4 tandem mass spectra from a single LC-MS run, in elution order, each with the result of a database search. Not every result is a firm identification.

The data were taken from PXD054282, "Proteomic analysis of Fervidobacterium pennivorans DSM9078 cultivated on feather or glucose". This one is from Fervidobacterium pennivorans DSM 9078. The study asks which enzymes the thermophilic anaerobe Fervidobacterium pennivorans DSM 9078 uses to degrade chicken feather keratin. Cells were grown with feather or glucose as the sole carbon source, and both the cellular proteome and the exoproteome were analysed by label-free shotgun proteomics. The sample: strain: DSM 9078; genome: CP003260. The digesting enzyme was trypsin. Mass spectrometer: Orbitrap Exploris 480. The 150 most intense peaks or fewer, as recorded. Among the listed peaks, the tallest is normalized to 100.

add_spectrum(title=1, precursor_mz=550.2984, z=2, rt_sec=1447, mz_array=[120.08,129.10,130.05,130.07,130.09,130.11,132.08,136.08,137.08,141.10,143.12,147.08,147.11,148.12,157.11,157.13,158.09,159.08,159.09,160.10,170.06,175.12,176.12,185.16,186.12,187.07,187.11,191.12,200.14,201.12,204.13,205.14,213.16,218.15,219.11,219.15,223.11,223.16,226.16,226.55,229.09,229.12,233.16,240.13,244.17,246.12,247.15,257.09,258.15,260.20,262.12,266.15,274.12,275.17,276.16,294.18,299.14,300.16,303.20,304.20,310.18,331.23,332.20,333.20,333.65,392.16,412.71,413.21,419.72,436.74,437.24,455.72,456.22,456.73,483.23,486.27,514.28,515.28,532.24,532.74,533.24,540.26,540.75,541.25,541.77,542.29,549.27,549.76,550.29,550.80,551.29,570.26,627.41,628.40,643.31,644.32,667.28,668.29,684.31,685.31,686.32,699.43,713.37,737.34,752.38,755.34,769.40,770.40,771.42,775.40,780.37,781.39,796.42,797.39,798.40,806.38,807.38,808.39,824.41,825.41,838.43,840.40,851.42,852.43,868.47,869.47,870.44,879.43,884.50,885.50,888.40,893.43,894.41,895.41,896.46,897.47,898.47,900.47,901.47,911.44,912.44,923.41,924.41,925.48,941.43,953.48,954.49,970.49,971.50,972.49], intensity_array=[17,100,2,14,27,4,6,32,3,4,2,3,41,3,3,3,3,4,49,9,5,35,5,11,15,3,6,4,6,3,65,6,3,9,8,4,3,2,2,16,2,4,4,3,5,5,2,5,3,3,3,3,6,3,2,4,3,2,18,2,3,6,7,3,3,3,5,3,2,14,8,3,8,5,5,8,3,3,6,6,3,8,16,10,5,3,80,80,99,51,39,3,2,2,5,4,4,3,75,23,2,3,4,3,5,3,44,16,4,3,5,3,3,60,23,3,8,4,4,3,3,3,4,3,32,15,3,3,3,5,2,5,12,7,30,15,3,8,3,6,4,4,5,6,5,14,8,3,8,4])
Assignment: RYYSNIVGK
Est. probability: 99%
Not ruled out: n/a
Formula: C50H78N14O14; Explained intensity: 42%; Bonds covered: 6 of 8; Organism: Fervidobacterium pennivorans; Neutral mass: 1098.582 Da
Fragment annotation: 129.10 [y1-H2O] | 130.09 [y1-NH3] | 136.08 [imm(Y)] | 137.08 [imm(Y) isotope] | 147.11 [y1] | 148.12 [y1 isotope] | 186.12 [y2-H2O] | 187.11 [y2-NH3] | 204.13 [y2] | 205.14 [y2 isotope] | 303.20 [y3] | 304.20 [y3 isotope] | 333.65 [b5-H2O^2] | 483.23 [b3] | 570.26 [b4] | 667.28 [b5-NH3] | 684.31 [b5] | 685.31 [b5 isotope] | 686.32 [b5 2nd isotope] | 769.40 [a6] | 770.40 [a6 isotope] | 797.39 [b6] | 798.40 [b6 isotope] | 868.47 [a7] | 869.47 [a7 isotope] | 879.43 [b7-NH3] | 896.46 [b7] | 897.47 [b7 isotope] | 898.47 [b7 2nd isotope] | 925.48 [y8-H2O] | 953.48 [b8]

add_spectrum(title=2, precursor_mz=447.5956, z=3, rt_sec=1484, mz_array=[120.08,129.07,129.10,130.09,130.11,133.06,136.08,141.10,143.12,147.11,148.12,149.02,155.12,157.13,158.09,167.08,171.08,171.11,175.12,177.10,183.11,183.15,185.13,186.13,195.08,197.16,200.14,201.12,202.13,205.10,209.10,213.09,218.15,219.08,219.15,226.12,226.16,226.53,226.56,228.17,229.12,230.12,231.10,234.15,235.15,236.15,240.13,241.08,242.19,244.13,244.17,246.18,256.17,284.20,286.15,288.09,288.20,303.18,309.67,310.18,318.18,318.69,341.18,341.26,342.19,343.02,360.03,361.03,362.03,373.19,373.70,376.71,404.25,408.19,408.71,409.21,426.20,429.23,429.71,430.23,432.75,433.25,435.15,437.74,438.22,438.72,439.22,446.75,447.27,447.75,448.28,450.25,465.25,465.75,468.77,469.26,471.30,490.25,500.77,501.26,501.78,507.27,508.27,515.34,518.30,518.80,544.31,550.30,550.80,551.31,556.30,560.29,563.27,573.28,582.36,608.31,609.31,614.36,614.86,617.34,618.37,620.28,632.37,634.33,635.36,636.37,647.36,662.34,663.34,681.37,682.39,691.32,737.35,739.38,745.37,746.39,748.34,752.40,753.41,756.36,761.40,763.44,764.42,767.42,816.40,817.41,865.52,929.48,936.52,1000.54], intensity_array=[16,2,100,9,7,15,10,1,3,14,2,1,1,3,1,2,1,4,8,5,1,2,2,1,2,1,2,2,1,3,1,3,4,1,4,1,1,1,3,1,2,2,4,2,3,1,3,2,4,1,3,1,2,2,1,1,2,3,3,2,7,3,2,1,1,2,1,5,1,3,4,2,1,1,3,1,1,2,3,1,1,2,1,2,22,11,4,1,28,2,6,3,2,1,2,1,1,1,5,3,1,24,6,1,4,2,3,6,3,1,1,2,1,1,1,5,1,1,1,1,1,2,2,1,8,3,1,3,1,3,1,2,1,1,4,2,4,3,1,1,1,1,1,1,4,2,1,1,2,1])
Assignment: LKVAIAHGM[Oxidation]ASVK
Est. probability: 90%
Not ruled out: n/a
Formula: C59H105N17O16S; Explained intensity: 37%; Bonds covered: 9 of 12; Organism: Fervidobacterium pennivorans; Neutral mass: 1339.765 Da
Fragment annotation: 129.10 [y1-H2O] | 130.09 [y1-NH3] | 130.11 [y1-H2O isotope] | 147.11 [y1] | 148.12 [y1 isotope] | 228.17 [y2-H2O] | 242.19 [b2] | 246.18 [y2] | 341.26 [b3] | 373.19 [y7^2] | 376.71 [y8-CH4SO^2] | 408.71 [y8^2] | 409.21 [y8^2 isotope] | 433.25 [y9-CH4SO^2] | 465.25 [y9^2] | 465.75 [y9^2 isotope] | 468.77 [y10-CH4SO^2] | 469.26 [b9^2] | 500.77 [y10^2] | 518.30 [y11-CH4SO^2] | 518.80 [y11-CH4SO^2 isotope] | 544.31 [y6-CH4SO] | 550.30 [y11^2] | 550.80 [y11^2 isotope] | 608.31 [y6] | 609.31 [y6 isotope] | 681.37 [y7-CH4SO] | 745.37 [y7] | 752.40 [y8-CH4SO] | 753.41 [y8-CH4SO isotope] | 816.40 [y8] | 817.41 [y8 isotope] | 929.48 [y9] | 936.52 [y10-CH4SO]

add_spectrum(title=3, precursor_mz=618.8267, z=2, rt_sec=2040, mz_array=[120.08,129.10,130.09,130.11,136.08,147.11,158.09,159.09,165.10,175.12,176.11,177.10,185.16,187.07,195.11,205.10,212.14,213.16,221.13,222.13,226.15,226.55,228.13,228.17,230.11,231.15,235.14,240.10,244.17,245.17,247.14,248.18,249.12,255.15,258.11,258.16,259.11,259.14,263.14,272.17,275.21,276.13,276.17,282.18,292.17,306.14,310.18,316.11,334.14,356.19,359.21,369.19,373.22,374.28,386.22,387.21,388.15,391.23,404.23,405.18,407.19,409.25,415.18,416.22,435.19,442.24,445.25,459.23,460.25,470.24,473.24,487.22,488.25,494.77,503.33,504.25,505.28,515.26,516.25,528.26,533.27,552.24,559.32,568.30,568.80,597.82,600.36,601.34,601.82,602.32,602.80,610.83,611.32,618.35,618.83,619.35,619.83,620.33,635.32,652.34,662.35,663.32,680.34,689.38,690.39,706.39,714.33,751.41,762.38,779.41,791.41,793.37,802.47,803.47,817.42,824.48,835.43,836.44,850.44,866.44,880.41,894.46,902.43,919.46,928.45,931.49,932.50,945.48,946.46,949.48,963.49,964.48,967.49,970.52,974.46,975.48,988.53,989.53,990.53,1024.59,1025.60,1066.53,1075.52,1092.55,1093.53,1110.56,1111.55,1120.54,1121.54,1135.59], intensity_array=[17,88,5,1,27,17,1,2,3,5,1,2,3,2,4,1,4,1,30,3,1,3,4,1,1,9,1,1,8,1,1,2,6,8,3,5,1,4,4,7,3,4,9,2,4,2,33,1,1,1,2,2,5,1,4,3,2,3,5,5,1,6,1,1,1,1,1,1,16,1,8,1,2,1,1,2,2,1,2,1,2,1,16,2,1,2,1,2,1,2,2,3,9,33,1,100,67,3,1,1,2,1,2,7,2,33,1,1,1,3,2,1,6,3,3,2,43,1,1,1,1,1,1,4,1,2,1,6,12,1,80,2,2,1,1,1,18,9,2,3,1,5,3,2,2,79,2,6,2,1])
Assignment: TFGELGEEVKK
Est. probability: 99%
Not ruled out: n/a
Formula: C55H89N13O19; Explained intensity: 22%; Bonds covered: 8 of 10; Organism: Fervidobacterium pennivorans; Neutral mass: 1235.639 Da
Fragment annotation: 120.08 [imm(F)] | 129.10 [y1-H2O] | 130.09 [y1-NH3] | 130.11 [y1-H2O isotope] | 147.11 [y1] | 221.13 [a2] | 222.13 [a2 isotope] | 249.12 [b2] | 275.21 [y2] | 306.14 [b3] | 374.28 [y3] | 407.19 [a4] | 435.19 [b4] | 494.77 [y9^2] | 568.30 [y10^2] | 568.80 [y10^2 isotope] | 689.38 [y6] | 690.39 [y6 isotope] | 802.47 [y7] | 803.47 [y7 isotope] | 970.52 [y9-H2O] | 988.53 [y9] | 989.53 [y9 isotope] | 990.53 [y9 2nd isotope] | 1135.59 [y10]

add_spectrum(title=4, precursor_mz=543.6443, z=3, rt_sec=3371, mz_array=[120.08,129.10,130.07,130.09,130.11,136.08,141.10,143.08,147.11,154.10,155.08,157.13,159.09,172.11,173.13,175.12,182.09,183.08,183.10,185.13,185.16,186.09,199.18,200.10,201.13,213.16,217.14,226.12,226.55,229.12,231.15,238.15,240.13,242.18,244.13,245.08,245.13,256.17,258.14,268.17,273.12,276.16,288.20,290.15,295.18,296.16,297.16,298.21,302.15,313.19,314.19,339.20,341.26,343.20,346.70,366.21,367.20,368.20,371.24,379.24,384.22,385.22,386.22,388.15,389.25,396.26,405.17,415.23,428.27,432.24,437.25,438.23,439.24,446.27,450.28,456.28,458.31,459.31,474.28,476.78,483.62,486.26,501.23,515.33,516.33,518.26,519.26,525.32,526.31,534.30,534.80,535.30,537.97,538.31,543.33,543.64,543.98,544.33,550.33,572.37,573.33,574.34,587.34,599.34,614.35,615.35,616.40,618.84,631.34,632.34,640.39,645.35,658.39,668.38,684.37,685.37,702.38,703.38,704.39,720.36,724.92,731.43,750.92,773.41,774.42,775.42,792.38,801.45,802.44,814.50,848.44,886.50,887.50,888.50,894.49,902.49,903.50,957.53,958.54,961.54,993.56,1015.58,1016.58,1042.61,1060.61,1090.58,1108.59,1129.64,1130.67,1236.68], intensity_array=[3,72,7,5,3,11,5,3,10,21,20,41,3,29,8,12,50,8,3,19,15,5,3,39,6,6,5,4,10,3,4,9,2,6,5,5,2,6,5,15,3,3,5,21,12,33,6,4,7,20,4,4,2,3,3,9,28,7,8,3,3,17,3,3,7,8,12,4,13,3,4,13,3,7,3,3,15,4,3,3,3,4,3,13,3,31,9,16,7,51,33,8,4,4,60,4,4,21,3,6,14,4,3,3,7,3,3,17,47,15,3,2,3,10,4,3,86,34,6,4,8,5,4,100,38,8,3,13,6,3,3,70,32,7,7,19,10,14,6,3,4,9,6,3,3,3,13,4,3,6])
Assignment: KDELKITVEDGILR
Est. probability: 70%
Not ruled out: KDELKITVEDGIIR, 20%
Neutral mass: 1627.911 Da
Fragment annotation for the leading candidate: 175.12 [y1] | 226.12 [b2-H2O] | 244.13 [b2] | 288.20 [y2] | 458.31 [y4] | 459.31 [y4 isotope] | 486.26 [b4] | 537.97 [parent-NH3^3] | 538.31 [parent-NH3^3 isotope] | 543.64 [parent^3] | 543.98 [parent^3 isotope] | 573.33 [y5] | 574.34 [y5 isotope] | 614.35 [b5] | 615.35 [b5 isotope] | 684.37 [y6-H2O] | 702.38 [y6] | 703.38 [y6 isotope] | 704.39 [y6 2nd isotope] | 750.92 [y13^2] | 801.45 [y7] | 802.44 [y7 isotope] | 902.49 [y8] | 903.50 [y8 isotope] | 1015.58 [y9] | 1016.58 [y9 isotope]